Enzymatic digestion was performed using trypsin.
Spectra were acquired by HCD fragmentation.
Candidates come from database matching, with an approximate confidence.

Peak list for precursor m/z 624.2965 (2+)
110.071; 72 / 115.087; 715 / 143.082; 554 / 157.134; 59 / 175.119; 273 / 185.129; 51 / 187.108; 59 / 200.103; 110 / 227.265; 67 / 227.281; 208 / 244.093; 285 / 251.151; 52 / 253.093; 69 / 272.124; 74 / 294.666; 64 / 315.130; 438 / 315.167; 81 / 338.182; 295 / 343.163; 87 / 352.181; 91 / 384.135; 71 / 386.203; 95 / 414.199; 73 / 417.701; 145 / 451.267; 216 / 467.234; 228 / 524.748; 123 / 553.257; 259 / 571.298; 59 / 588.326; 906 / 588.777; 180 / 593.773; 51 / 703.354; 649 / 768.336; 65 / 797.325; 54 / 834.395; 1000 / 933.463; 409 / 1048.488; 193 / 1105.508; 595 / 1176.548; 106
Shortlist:
* AAGDVMDHIYR: 99%
Matched intensity: 92%
Backbone bonds with an ion: 10 of 10
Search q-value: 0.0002
Measured neutral mass: 1246.578 Da
Specificity: one end was not made by the enzyme
Fragment annotation:
175.119 y1 +R
338.182 y2 +Y
451.267 y3 +I
588.326 y4 +H
703.354 y5 +D
352.181 y5++
834.395 y6 +M
417.701 y6++
933.463 y7 +V
467.234 y7++
1048.488 y8 +D
524.748 y8++
1105.508 y9 +G
553.257 y9++
1176.548 y10 +A
588.777 y10++
143.082 b2 +AA
200.103 b3 +G
315.130 b4 +D
414.199 b5 +V
797.325 b8 +MDH
571.298 y4-NH3
115.087 a2
386.203 a5
244.093 int(AGD)
251.151 int(HI)
253.093 int(DH)
272.124 int(GDV)
343.163 int(AGDV)
384.135 int(MDH)
110.071 Imm-H